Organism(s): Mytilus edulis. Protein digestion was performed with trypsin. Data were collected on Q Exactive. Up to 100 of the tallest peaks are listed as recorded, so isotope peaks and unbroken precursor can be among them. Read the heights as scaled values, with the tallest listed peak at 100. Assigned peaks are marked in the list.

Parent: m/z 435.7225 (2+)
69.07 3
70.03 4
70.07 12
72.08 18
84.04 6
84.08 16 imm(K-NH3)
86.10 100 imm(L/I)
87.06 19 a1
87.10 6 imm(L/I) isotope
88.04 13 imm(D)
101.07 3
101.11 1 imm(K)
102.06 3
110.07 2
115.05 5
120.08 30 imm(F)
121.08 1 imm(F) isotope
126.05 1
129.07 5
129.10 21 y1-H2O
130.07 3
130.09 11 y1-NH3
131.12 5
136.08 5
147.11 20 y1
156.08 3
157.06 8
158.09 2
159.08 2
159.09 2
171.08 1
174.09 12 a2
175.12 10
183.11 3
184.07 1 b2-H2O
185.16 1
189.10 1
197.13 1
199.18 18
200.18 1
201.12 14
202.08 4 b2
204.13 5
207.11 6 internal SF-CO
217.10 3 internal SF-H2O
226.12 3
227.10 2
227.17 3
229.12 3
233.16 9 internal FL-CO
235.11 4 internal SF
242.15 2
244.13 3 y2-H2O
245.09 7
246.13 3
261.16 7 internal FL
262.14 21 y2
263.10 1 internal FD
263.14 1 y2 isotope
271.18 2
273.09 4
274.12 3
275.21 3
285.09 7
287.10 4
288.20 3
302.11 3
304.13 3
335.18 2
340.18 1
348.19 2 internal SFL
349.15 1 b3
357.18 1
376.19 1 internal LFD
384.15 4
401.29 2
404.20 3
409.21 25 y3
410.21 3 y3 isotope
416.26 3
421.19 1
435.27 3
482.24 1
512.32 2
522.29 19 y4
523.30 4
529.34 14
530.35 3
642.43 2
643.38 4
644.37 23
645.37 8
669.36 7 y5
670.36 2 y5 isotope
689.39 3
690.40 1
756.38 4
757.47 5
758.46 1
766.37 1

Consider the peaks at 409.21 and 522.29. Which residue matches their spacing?
They sit 113.08 apart, and that matches leucine or isoleucine (L/I) (residue mass 113.08).

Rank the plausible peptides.
NSFLFDK
Certainty: 0.99
Alternative assignments: -